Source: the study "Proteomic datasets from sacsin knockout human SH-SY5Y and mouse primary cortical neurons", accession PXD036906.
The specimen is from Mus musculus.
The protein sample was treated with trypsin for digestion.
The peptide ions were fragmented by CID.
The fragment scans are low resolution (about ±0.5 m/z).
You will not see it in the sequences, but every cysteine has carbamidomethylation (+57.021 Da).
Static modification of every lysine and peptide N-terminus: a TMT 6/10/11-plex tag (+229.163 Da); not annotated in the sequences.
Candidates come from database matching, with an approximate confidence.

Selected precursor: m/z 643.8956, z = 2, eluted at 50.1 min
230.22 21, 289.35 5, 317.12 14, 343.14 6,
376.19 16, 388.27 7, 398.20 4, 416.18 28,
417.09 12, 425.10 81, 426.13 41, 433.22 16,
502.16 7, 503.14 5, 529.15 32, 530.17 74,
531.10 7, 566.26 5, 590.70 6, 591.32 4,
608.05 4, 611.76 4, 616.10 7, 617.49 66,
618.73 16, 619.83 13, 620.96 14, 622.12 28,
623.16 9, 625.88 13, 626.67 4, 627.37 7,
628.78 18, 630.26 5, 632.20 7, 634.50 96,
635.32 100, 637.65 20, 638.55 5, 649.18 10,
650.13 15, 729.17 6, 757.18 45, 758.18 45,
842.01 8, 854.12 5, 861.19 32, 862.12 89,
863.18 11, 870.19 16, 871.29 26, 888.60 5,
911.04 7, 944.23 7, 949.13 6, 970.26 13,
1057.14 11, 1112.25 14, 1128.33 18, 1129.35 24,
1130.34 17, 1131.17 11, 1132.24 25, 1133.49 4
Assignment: SVLNNPGK, firm, 99%
Theoretical neutral mass: 1285.7760 Da
Mass error: +0.5 ppm
Matched intensity: 33%
Backbone bonds with an ion: 6 of 7
Source protein: Voltage-dependent L-type calcium channel subunit beta-3 (Cacnb3, P54285)
Residues: 227-234
Species: Mus musculus
Order not shown by the fragments: none
Ions assigned:
230.22 21 = n/a, 289.35 5 = n/a, 317.12 14 = b1, 343.14 6 = n/a,
376.19 16 = y1, 388.27 7 = a2, 398.20 4 = b2-18, 416.18 28 = b2,
417.09 12 = n/a, 425.10 81 = n/a, 426.13 41 = n/a, 433.22 16 = y2,
502.16 7 = n/a, 503.14 5 = n/a, 529.15 32 = b3, 530.17 74 = y3,
531.10 7 = y3 isotope, 566.26 5 = n/a, 590.70 6 = n/a, 591.32 4 = n/a,
608.05 4 = n/a, 611.76 4 = n/a, 616.10 7 = n/a, 617.49 66 = n/a,
618.73 16 = n/a, 619.83 13 = n/a, 620.96 14 = n/a, 622.12 28 = n/a,
623.16 9 = n/a, 625.88 13 = n/a, 626.67 4 = n/a, 627.37 7 = n/a,
628.78 18 = n/a, 630.26 5 = n/a, 632.20 7 = n/a, 634.50 96 = parent-18^2+,
635.32 100 = n/a, 637.65 20 = n/a, 638.55 5 = n/a, 649.18 10 = n/a,
650.13 15 = n/a, 729.17 6 = n/a, 757.18 45 = b5, 758.18 45 = y5,
842.01 8 = n/a, 854.12 5 = n/a, 861.19 32 = n/a, 862.12 89 = n/a,
863.18 11 = n/a, 870.19 16 = n/a, 871.29 26 = y6, 888.60 5 = n/a,
911.04 7 = n/a, 944.23 7 = n/a, 949.13 6 = n/a, 970.26 13 = y7,
1057.14 11 = n/a, 1112.25 14 = n/a, 1128.33 18 = n/a, 1129.35 24 = n/a,
1130.34 17 = n/a, 1131.17 11 = n/a, 1132.24 25 = n/a, 1133.49 4 = n/a